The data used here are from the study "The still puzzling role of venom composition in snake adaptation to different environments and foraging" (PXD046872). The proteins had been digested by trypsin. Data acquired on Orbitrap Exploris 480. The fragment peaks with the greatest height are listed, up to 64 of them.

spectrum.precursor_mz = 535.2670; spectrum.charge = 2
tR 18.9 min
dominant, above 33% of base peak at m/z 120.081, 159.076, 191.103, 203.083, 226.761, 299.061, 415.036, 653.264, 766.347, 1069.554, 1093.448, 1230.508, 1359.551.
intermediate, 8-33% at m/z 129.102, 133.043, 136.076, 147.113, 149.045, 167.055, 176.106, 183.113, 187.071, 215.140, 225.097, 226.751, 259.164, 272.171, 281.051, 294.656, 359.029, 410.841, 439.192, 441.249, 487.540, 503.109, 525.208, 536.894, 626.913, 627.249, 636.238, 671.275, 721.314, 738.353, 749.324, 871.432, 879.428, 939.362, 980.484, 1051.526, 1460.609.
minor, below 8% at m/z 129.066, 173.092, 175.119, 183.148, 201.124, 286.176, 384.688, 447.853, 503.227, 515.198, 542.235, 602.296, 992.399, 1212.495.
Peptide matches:
1. SHDNAQLLTA (high, 99%)
Modified residues: none; Error: -0.5 ppm; Bonds covered: 6 of 9; Measured neutral mass: 1068.519 Da; Peptide ends: one end was not made by the enzyme; Stretches of unproven order: S1-H2, D3-A5
Peak assignments:
ion	m/z
y2-H2O	173.092
y2	191.103
b2	225.097
y3-H2O	286.176
b5	525.208
b6-NH3	636.238
b6	653.264
a7	738.353
b7-NH3	749.324
b7	766.347
b8	879.428
b9	980.484